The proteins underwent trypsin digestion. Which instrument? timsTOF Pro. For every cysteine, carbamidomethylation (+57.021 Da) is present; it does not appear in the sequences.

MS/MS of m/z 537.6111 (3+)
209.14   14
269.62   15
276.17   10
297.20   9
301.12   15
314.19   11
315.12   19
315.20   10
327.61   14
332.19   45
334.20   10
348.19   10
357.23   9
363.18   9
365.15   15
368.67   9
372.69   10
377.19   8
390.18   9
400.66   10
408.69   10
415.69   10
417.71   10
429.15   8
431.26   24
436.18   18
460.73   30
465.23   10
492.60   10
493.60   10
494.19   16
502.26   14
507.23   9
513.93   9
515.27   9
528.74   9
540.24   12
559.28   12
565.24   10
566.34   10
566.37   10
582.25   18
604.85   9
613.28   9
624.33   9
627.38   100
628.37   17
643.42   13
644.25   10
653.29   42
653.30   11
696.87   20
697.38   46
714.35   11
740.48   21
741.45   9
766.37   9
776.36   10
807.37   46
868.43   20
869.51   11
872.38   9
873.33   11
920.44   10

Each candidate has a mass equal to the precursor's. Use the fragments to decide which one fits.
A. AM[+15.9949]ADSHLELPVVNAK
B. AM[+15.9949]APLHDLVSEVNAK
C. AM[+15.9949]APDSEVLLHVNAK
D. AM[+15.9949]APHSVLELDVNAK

A. Number of matched b and y ions: 8 for A, 3 for B, 3 for C and 3 for D.

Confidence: very high
Annotated peaks: 314.19 (y6++), 315.12 (b6++), 332.19 (y3+), 431.26 (y4+), 436.18 (b8++), 513.93 (y14+++), 627.38 (y6+), 696.87 (y13++), 869.51 (y8+), 920.44 (b9-CH4SO+)